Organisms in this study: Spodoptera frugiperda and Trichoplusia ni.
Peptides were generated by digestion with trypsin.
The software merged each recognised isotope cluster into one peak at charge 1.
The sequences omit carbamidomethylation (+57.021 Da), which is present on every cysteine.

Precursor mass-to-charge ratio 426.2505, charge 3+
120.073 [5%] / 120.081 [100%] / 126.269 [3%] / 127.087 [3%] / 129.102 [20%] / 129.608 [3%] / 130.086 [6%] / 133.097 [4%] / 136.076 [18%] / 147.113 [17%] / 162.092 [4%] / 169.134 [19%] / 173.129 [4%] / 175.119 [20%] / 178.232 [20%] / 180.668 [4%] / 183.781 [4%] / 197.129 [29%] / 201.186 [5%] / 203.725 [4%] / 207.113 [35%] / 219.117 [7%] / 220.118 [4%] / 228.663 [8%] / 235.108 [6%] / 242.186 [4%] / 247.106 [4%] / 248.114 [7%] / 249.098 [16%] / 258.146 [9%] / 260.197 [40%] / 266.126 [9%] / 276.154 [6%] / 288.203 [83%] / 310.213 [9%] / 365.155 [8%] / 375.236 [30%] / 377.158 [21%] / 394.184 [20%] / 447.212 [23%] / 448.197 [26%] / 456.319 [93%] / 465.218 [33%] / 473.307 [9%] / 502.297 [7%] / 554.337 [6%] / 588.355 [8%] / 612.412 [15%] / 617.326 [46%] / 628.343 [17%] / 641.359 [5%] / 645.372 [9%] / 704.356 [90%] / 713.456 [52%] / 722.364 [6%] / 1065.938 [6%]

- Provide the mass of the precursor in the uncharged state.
  It is 1275.730 Da, since (m/z − 1.00728) × 3 gives that value.

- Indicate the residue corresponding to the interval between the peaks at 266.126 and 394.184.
  Between the peaks lies a gap of 128.058, matching glutamine (Q), for which the residue mass is 128.059.

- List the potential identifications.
  QHQAVTGVPVLK (prob. 99%)

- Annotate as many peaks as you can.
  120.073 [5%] unassigned / 120.081 [100%] unassigned / 126.269 [3%] unassigned / 127.087 [3%] unassigned / 129.102 [20%] y1-H2O / 129.608 [3%] unassigned / 130.086 [6%] y1-NH3 / 133.097 [4%] unassigned / 136.076 [18%] unassigned / 147.113 [17%] y1 / 162.092 [4%] unassigned / 169.134 [19%] VP-CO internal / 173.129 [4%] unassigned / 175.119 [20%] unassigned / 178.232 [20%] unassigned / 180.668 [4%] unassigned / 183.781 [4%] unassigned / 197.129 [29%] VP internal / 201.186 [5%] unassigned / 203.725 [4%] unassigned / 207.113 [35%] unassigned / 219.117 [7%] unassigned / 220.118 [4%] unassigned / 228.663 [8%] y4^2 / 235.108 [6%] unassigned / 242.186 [4%] y2-H2O / 247.106 [4%] unassigned / 248.114 [7%] b2-H2O / 249.098 [16%] b2-NH3 / 258.146 [9%] VTG internal / 260.197 [40%] y2 / 266.126 [9%] b2 / 276.154 [6%] unassigned / 288.203 [83%] unassigned / 310.213 [9%] PVL internal / 365.155 [8%] unassigned / 375.236 [30%] unassigned / 377.158 [21%] b3-NH3 / 394.184 [20%] b3 / 447.212 [23%] b4-H2O / 448.197 [26%] b4-NH3 / 456.319 [93%] y4 / 465.218 [33%] b4 / 473.307 [9%] unassigned / 502.297 [7%] unassigned / 554.337 [6%] unassigned / 588.355 [8%] unassigned / 612.412 [15%] y6 / 617.326 [46%] unassigned / 628.343 [17%] unassigned / 641.359 [5%] unassigned / 645.372 [9%] unassigned / 704.356 [90%] unassigned / 713.456 [52%] y7 / 722.364 [6%] b7 / 1065.938 [6%] unassigned

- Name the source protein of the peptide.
  [histone H3]-dimethyl-L-lysine(36) demethylase (LOC113502805, A0A7E5WHS6, Trichoplusia ni), residues 422 to 433.

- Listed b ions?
  b2, b3, b4 and b7.

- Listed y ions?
  y1, y2, y4, y6 and y7.

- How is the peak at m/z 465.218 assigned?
  m/z 465.218 is due to b4, that is, the first 4 residues (QHQA), charge 1+.